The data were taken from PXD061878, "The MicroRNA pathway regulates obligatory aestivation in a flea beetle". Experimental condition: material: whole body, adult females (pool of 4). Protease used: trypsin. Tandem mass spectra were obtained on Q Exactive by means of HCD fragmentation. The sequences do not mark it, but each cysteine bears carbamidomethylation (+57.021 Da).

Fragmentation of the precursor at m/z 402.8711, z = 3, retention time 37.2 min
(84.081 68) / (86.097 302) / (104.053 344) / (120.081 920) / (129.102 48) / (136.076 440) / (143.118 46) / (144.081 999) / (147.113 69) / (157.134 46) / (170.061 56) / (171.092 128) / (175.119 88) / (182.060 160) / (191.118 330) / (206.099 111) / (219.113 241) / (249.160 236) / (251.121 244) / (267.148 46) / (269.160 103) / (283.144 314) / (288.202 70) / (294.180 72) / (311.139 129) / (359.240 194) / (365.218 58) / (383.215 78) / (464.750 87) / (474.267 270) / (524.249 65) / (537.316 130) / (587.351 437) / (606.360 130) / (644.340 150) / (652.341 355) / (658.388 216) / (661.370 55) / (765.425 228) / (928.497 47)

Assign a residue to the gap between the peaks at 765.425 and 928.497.
Spacing 163.072 -> tyrosine (Y), residue mass 163.063.

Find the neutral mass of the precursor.
1205.591 Da. Working: subtract the proton mass 1.00728 from the m/z, then multiply by 3.

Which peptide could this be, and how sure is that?
MFYIDSFRK (confidence 99%)

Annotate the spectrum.
immonium F = 120.081; immonium Y = 136.076; y5 = 652.341; immonium M = 104.053; internal FY-CO = 283.144; immonium L/I = 86.097; a2 = 251.121; y6 = 765.425; y4 = 537.316; internal FY = 311.139; y4++ = 269.160; y7++ = 464.750; y6++ = 383.215; y1 = 147.113; immonium K-NH3 = 84.081; y1-H2O = 129.102; y7 = 928.497